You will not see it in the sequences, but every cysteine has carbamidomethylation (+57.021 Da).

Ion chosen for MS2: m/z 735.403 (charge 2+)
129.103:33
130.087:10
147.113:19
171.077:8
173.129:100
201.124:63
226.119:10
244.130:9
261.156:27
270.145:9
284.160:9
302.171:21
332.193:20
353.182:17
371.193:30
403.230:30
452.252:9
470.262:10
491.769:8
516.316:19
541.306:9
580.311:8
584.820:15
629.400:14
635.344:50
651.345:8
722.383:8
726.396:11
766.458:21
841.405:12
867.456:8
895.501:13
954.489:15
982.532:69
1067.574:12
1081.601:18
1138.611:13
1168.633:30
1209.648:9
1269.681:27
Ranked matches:
1) SLTSVSEHLLAANK - 0.99
Modifications: none
Formula: C63H108N18O22
Calculated mass: 1468.7886 Da
Matched intensity: 90%
Bond coverage: 12 of 13
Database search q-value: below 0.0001
Protein: Metalloprotease TldD (tldD, A0A6L9JU71)
Taxon: Photorhabdus laumondii
Peak annotations:
m/z 147.113: y1
m/z 261.156: y2
m/z 332.193: y3
m/z 403.230: y4
m/z 516.316: y5
m/z 629.400: y6
m/z 766.458: y7
m/z 895.501: y8
m/z 982.532: y9
m/z 491.769: y9(2+)
m/z 1081.601: y10
m/z 541.306: y10(2+)
m/z 1168.633: y11
m/z 584.820: y11(2+)
m/z 1269.681: y12
m/z 635.344: y12(2+)
m/z 201.124: b2
m/z 302.171: b3
m/z 841.405: b8
m/z 954.489: b9
m/z 1067.574: b10
m/z 1138.611: b11
m/z 1209.648: b12
m/z 129.103: y1-H2O
m/z 130.087: y1-NH3
m/z 244.130: y2-NH3
m/z 284.160: b3-H2O
m/z 371.193: b4-H2O
m/z 470.262: b5-H2O
m/z 173.129: a2
m/z 726.396: p-H2O(2+)

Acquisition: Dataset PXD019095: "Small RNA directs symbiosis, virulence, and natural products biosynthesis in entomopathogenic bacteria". The sample derives from Photorhabdus laumondii. Digestion of the proteins employed trypsin. The spectra were recorded on Q Exactive.